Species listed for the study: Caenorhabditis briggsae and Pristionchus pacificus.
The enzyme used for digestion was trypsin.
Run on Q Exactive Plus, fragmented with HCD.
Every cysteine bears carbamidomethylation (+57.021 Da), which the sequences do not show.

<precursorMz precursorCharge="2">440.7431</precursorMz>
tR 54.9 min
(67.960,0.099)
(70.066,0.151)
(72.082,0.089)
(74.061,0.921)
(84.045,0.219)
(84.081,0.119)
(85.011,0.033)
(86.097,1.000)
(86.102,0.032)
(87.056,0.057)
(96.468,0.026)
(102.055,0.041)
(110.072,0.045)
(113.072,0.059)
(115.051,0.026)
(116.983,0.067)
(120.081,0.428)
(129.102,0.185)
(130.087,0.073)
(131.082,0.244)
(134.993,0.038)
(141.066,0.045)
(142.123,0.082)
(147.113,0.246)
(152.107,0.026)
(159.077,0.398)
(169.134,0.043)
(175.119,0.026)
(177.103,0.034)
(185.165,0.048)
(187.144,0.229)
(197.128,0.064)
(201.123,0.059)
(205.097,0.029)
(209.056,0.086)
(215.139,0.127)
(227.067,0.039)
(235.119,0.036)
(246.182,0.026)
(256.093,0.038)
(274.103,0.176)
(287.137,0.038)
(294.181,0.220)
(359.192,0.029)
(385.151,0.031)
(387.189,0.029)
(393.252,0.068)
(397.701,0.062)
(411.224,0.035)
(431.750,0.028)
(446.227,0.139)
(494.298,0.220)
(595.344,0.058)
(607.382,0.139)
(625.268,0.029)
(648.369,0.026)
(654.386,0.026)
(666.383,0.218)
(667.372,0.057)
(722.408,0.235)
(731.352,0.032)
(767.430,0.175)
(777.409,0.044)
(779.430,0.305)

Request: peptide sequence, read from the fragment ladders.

Taking the precursor at m/z 440.7431 with its charge of 2+, we get a neutral mass of 879.472 Da.

We read the y series from the C-terminus, starting from water plus a proton (19.018):
y1 147.113: +128.095 = K
y2 294.181: +147.068 = F
y3 393.252: +99.071 = V
y4 494.298: +101.046 = T
y5 607.382: +113.084 = L/I
y6 722.408: +115.026 = D
y7 779.430: +57.022 = G
Remaining mass between the last y ion and MH+: 101.05 = T

b series, read from the N-terminus, beginning at a proton (1.007):
b2 159.077: +158.070 = a gap, perhaps A + S, or G + T
b3 274.103: +115.026 = D
b4 387.189: +113.086 = L/I

The matched peptide is TGDITVFK, calculated mass 879.470 Da. Caveat: nothing in these steps tells L from I.

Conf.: near certain
Assignments: y_1+ (147.113) | y_2+ (294.181) | y_3+ (393.252) | y_4+ (494.298) | y_5+ (607.382) | y_6+ (722.408) | y_7+ (779.430) | b_2+ (159.077) | b_3+ (274.103) | b_4+ (387.189) | y_1-H2O+ (129.102) | y_1-NH3+ (130.087) | b_2-H2O+ (141.066) | b_3-H2O+ (256.093) | a_1+ (74.061) | a_2+ (131.082) | a_4+ (359.192) | int(IT-CO) (187.144) | int(IT-H2O) (197.128) | int(TV) (201.123) | int(IT) (215.139) | immonium V (72.082) | immonium K-NH3 (84.081) | immonium L/I (86.097) | immonium F (120.081)